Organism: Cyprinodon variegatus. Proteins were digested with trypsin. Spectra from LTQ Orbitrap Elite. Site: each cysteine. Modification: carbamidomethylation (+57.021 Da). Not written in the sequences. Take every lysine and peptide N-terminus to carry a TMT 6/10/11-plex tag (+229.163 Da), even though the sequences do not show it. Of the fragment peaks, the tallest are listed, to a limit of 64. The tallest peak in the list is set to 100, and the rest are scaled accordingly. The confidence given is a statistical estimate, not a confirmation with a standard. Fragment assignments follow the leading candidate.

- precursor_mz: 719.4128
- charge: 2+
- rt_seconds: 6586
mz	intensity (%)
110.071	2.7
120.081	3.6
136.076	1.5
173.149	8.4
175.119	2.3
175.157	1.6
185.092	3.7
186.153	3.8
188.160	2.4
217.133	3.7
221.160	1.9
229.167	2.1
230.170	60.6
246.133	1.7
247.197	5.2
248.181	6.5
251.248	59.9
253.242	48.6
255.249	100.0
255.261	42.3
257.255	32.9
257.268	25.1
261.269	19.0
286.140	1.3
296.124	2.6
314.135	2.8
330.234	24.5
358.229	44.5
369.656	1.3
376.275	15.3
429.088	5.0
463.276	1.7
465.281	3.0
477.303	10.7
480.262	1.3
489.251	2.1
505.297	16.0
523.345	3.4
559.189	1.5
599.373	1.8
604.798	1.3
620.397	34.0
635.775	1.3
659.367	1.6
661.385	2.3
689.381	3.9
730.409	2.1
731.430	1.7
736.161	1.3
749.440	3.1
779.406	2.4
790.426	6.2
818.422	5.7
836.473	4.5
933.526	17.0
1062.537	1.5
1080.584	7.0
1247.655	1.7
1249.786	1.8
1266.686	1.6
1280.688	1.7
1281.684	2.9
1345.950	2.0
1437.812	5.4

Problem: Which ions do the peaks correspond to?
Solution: {"whole tag": 230.170, "b1": 358.229, "y3": 620.397, "a1": 330.234, "y6": 933.526, "b2": 505.297, "y1": 376.275, "a2": 477.303, "y7": 1080.584, "a5": 790.426, "b5": 818.422, "p": 1437.812, "y5": 836.473, "b4": 689.381, "Imm-F": 120.081, "y2": 523.345, "y4": 749.440, "internal PSE": 314.135, "internal PSE-H2O": 296.124, "a4": 661.385, "y4-H2O": 731.430, "b7": 1062.537}

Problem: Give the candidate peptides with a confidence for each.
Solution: QFPSEPFK - high

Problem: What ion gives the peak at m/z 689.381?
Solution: m/z 689.381 is due to b4, that is, the first 4 residues (QFPS), charge 1+.